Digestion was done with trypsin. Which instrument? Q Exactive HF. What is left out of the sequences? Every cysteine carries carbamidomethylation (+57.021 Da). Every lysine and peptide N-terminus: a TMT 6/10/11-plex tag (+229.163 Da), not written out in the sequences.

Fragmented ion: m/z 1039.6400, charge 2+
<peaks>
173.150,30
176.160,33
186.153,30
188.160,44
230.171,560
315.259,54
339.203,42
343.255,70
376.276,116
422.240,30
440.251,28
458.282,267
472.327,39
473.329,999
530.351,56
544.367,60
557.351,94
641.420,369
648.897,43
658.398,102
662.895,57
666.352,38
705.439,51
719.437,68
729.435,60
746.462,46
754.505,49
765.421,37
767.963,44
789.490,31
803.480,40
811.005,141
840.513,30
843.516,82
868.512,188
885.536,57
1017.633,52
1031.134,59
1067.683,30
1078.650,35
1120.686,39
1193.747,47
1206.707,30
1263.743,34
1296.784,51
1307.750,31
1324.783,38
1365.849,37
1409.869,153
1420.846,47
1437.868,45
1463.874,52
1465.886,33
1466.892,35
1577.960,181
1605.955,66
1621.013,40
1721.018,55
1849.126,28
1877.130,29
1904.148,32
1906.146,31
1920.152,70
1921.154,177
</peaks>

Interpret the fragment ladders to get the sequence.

Precursor m/z 1039.6400 at 2+ works out to 2077.265 Da neutral mass.

Stepping through the y ions from the C-terminus, beginning from water plus a proton (19.018):
y1 376.276: +357.258 = K(+229.16)
y2 473.329: +97.053 = P
y3 544.367: +71.038 = A
y4 641.420: +97.053 = P
y5 754.505: +113.085 = L/I
y(n) 1193.747: +439.242 = an unread stretch
y(n) 1621.013: +427.266 = an unread stretch
Last y -> MH+ (whole peptide): 457.26 = perhaps D + L/I, or E + V, or M + P, or N + N, after taking off the terminal +229.16 (order unknown)

b ladder, read from the N-terminal end, beginning with a proton (1.007):
b1 343.255: +342.248 = L/I with the terminal +229.16
b2 458.282: +115.027 = D
b3 557.351: +99.069 = V
b4 658.398: +101.047 = T
b5 729.435: +71.037 = A
b6 885.536: +156.101 = R
b(n) 1324.783: +439.247 = an unread stretch
b(n) 1437.868: +113.085 = L/I
b(n) 1605.955: +168.087 = perhaps A + P (order unknown)
Spacing between the final b ion and MH+ minus water: 454.31 = perhaps K(+229.16) + P (order unknown)

What the steps support is LDVTAR<gap 439.247>LPAPK; they leave the rest open. Read L as L or I.

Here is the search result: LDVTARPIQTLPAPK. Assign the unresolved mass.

439.247 Da is PIQT, whose residues add up to 439.243.
Calculated mass 2077.267 Da; observed 2077.265 Da.

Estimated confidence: 0.99
Explained peaks: 230.171 is tag ion | 315.259 is a1 | 339.203 is internal-PIQ | 343.255 is b1 | 376.276 is y1 | 440.251 is internal-PIQT | 458.282 is b2 | 473.329 is y2 | 544.367 is y3 | 557.351 is b3 | 641.420 is y4 | 658.398 is b4 | 662.895 is b10++ | 719.437 is b11++ | 729.435 is b5 | 754.505 is y5 | 767.963 is b12++ | 803.480 is b13++ | 811.005 is y13++ | 868.512 is y14++ | 885.536 is b6 | 1031.134 is parent-NH3++ | 1078.650 is b8-NH3 | 1193.747 is y9 | 1206.707 is b9-NH3 | 1296.784 is a10 | 1307.750 is b10-NH3 | 1324.783 is b10 | 1409.869 is a11 | 1420.846 is b11-NH3 | 1437.868 is b11 | 1577.960 is a13 | 1605.955 is b13 | 1621.013 is y13